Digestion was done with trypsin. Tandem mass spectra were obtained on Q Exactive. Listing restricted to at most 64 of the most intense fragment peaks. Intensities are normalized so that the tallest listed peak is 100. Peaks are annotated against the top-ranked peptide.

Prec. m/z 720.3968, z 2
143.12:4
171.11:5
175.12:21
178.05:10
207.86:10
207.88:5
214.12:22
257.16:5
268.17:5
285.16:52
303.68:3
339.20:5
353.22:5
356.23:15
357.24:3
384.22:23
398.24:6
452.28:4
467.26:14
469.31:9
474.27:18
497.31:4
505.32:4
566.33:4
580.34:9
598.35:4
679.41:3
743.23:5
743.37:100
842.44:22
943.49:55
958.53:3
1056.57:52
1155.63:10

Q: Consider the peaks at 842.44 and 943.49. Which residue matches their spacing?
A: The gap comes to 101.05. The residue that fits is threonine (T), residue mass 101.05.

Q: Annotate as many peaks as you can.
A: y1 175.12; y4 474.27; y7 743.37; y8 842.44; y9 943.49; y10 1056.57; y11 1155.63; b3 214.12; b4 285.16; b5 384.22; b6 497.31; b7 598.35; b7-H2O 580.34; b8-H2O 679.41; a4 257.16; a5 356.23; a6 469.31; internal VA-CO 143.12; internal VA 171.11

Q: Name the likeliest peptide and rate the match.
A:
1) GGVAVLTVPGDLADR 99%

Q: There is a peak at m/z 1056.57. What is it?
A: m/z 1056.57 is identified as y10, representing the last 10 residues (LTVPGDLADR), charge 1+.

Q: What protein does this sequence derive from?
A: Pyruvate dehydrogenase (RAM_23065, A0A9R0U9W6), residues 148 to 162.